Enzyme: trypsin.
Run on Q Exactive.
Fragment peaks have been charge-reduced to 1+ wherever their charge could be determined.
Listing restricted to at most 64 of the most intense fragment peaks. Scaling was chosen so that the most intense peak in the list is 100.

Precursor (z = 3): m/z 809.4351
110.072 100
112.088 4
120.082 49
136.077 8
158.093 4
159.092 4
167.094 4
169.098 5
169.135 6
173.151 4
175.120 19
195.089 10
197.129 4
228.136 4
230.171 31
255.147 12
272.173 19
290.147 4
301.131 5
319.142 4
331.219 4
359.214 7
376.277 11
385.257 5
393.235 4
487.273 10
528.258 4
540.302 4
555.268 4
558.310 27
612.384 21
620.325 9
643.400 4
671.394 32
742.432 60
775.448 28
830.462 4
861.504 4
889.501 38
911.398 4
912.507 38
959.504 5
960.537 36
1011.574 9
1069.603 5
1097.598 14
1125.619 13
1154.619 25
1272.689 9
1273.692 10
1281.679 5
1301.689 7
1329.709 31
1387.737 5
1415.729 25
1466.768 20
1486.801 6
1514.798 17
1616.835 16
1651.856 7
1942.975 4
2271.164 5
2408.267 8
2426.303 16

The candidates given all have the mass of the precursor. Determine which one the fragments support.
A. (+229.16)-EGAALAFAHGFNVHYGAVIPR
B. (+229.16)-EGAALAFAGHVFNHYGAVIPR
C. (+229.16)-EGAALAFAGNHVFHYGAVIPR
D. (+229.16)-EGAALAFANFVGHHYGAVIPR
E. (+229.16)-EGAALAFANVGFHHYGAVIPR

A, that is, (+229.16)-EGAALAFAHGFNVHYGAVIPR. Matched fragment ions of the b and y series: 25 for A, 19 for B, 17 for C, 17 for D and 17 for E.

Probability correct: 99%
Assigned peaks: immonium H 110.072, b6 742.432, immonium F 120.082, b7 889.501, y8 912.507, b8 960.537, b5 671.394, y12 1329.709, tag ion 230.171, y7 775.448, b4 558.310, b10 1154.619, b12 1415.729, y6 612.384, y13 1466.768, y2 272.173, y1 175.120, b13 1514.798, precursor 2426.303, b9 1097.598, y10 1125.619, y2-NH3 255.147, internal-HG 195.089, b3 487.273, a11 1273.692, y11 1272.689, y9 1011.574, immonium Y 136.077, b11 1301.689, b1 359.214, b14 1651.856, a13 1486.801, a9 1069.603, internal-HY 301.131, a12 1387.737, y3 385.257, internal-HG-CO 167.094, immonium R-NH3 112.088, a5 643.400, b17 1942.975, a7 861.504, b4-H2O 540.302, a1 331.219, y1-NH3 158.093, internal-GAV 228.136, internal-GFN 319.142